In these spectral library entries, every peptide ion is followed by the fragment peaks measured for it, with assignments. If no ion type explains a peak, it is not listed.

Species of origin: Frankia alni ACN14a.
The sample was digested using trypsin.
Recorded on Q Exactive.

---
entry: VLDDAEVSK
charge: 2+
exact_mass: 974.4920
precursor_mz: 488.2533
peaks:
  - [72.082, 100, "V immonium"]
  - [84.045, 4, "E-H2O immonium"]
  - [84.081, 8, "K-NH3 immonium"]
  - [86.097, 39, "L/I immonium"]
  - [102.056, 3, "E immonium"]
  - [129.102, 19, "y1-H2O"]
  - [130.086, 4, "y1-NH3"]
  - [147.113, 9, "y1"]
  - [185.165, 65, "a2"]
  - [213.160, 13, "b2"]
  - [234.145, 13, "y2"]
  - [302.099, 6, "int. DDA"]
  - [316.116, 4, "int. DAE"]
  - [333.214, 9, "y3"]
  - [415.185, 1, "int. LDDA"]
  - [431.141, 14, "int. DDAE"]
  - [533.293, 7, "y5"]
  - [648.320, 8, "y6"]
  - [763.348, 29, "y7"]
  - [876.430, 8, "y8"]
Est. probability: 0.99